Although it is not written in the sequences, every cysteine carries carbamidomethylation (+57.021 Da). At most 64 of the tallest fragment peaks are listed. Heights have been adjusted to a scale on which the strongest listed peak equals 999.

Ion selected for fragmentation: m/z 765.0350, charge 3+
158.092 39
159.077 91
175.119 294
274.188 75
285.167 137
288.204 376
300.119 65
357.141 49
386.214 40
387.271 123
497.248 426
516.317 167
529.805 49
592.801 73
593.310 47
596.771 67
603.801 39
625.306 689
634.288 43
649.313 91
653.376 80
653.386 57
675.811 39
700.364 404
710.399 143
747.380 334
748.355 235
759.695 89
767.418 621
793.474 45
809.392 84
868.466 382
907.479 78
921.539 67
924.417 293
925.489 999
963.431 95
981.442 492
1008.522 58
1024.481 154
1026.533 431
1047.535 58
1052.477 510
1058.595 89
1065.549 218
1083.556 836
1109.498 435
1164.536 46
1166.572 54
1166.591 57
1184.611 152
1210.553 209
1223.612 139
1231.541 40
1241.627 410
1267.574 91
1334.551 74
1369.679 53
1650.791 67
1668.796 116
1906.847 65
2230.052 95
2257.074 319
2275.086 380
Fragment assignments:
158.092  y1-NH3
159.077  int(GT)
175.119  y1
274.188  y2
285.167  b3
300.119  int(PSD)
357.141  int(PSDG)
387.271  y3
497.248  b5
516.317  y4
592.801  y12^2
596.771  b13-H2O^2
625.306  b6
634.288  b14^2
653.376  y5
675.811  b15-H2O^2
710.399  y6
767.418  y7
809.392  b8
868.466  y8
907.479  y9-H2O
924.417  b9
925.489  y9
963.431  b10-H2O
981.442  b10
1008.522  y10-H2O
1024.481  a11
1026.533  y10
1052.477  b11
1065.549  y11-H2O
1083.556  y11
1109.498  b12
1166.591  y12-H2O
1184.611  y12
1210.553  b13
1223.612  y13-H2O
1241.627  y13
1267.574  b14
1369.679  y15
1650.791  y18-H2O
1668.796  y18
1906.847  b21
Interpretation: AGRPDQPSDGAGTGTGTGGHEIVR
Conf.: almost certain, 99%
Modifications: none | Molecular formula: C92H149N33O36 | Calculated monoisotopic mass: 2292.0843 Da | Mass error: -0.5 ppm | Matched intensity: 76% | Protein's organism: Streptomyces rimosus | Precursor neutral mass: 2292.083 Da | Order not shown by the fragments: A1-R3, P4-D5, P7-S8

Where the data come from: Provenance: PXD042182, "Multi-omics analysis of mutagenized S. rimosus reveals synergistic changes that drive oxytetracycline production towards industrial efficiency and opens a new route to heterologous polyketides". The sample under study is from Streptomyces rimosus subsp. rimosus. The sample: material: cells. Protease used: trypsin. The instrument used was Q Exactive HF. These are deconvoluted peaks, so an ion of higher charge, the precursor included, can appear at its 1+ m/z.